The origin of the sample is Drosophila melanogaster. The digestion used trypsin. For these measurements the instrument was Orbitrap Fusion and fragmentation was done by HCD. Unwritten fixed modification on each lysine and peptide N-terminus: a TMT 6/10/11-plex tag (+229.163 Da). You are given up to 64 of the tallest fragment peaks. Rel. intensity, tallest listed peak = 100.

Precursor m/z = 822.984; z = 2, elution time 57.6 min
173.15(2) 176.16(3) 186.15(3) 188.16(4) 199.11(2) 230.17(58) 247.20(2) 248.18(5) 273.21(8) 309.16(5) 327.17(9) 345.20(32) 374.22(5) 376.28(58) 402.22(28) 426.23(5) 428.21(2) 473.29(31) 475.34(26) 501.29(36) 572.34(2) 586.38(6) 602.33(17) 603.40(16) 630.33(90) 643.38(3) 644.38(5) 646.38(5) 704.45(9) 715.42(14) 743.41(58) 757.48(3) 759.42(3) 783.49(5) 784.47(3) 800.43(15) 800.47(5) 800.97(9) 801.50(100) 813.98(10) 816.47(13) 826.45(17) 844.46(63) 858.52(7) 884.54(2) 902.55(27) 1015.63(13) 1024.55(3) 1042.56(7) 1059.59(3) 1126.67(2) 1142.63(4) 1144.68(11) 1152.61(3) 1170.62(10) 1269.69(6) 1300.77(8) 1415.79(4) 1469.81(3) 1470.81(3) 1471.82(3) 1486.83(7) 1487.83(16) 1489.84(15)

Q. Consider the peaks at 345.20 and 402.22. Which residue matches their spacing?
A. Subtraction gives 57.02, which matches the residue mass of glycine (G) (57.02).

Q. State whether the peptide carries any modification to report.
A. No.

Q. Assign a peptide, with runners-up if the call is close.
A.
- DGVELTPTQVK (0.99)

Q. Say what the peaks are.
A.
* 376.28 = y1
* 475.34 = y2
* 603.40 = y3
* 704.45 = y4
* 801.50 = y5
* 902.55 = y6
* 1015.63 = y7
* 1144.68 = y8
* 1300.77 = y10
* 345.20 = b1
* 402.22 = b2
* 501.29 = b3
* 630.33 = b4
* 743.41 = b5
* 844.46 = b6
* 1042.56 = b8
* 1170.62 = b9
* 1269.69 = b10
* 586.38 = y3-NH3
* 783.49 = y5-H2O
* 784.47 = y5-NH3
* 884.54 = y6-H2O
* 1126.67 = y8-H2O
* 826.45 = b6-H2O
* 1024.55 = b8-H2O
* 1152.61 = b9-H2O
* 374.22 = a2
* 473.29 = a3
* 602.33 = a4
* 715.42 = a5
* 816.47 = a6
* 1142.63 = a9
* 813.98 = precursor-H2O^2
* 199.11 = int. TP
* 309.16 = int. PTQ-H2O
* 327.17 = int. PTQ
* 426.23 = int. PTQV
* 428.21 = int. TPTQ
* 230.17 = whole tag

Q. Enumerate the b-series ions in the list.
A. b1, b2, b3, b4, b5, b6, b8, b9 and b10.

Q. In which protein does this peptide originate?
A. GH14494p (Dmel\CG17919, Q9VI09), residues 54 to 64.

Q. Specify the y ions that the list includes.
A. y1, y2, y3, y4, y5, y6, y7, y8 and y10.